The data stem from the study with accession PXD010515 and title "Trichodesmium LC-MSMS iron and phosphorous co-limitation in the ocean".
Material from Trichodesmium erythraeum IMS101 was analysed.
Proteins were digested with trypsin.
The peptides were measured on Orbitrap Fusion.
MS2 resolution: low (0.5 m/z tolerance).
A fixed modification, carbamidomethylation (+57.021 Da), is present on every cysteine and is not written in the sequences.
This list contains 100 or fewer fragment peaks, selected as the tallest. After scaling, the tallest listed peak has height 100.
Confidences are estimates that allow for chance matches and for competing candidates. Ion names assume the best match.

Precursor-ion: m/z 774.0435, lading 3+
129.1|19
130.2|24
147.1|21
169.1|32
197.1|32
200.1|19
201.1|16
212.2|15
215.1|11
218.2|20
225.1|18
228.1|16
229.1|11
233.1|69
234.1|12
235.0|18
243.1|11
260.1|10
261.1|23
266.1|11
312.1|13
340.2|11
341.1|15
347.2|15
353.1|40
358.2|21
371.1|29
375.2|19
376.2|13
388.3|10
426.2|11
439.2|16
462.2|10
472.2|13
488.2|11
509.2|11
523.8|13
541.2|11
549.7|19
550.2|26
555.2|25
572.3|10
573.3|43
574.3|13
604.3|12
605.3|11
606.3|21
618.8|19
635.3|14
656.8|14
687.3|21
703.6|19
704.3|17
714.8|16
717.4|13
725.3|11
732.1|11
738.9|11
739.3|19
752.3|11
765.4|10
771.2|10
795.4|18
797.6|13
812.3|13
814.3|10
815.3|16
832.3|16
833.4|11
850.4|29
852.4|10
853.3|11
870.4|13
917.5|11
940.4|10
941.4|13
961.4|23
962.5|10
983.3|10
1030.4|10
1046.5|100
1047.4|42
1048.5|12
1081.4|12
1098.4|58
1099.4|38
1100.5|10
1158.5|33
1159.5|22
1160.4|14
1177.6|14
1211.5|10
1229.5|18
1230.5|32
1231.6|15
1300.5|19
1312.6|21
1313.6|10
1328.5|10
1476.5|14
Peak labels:
y1+	147.1
y2+	260.1
y3+	347.2
y4+	462.2
y6+	704.3
y6++	353.1
y7+	832.3
y8+	961.4
y9+	1098.4
y9++	550.2
y10+	1211.5
y10++	606.3
y11+	1312.6
y11++	656.8
y14++	852.4
y17++	1030.4
b2+	261.1
b3+	375.2
b4+	488.2
b9++	555.2
y5-H2O+	572.3
y5-NH3+	573.3
a2+	233.1
y2-NH3+ or b2-H2O+	243.1
y5-NH3+ iso1	574.3
y8+ iso1	962.5
y9+ iso1	1099.4
y11+ iso1	1313.6
Suggested sequence: M(ox)LNLEDLYTIHEQNQDSIK, 0.99
Theoretical neutral mass: 2319.1053 Da; Precursor error: +1.5 ppm; Order not fixed by the main ion series: M1-L2, D6-Y8, N14-Q15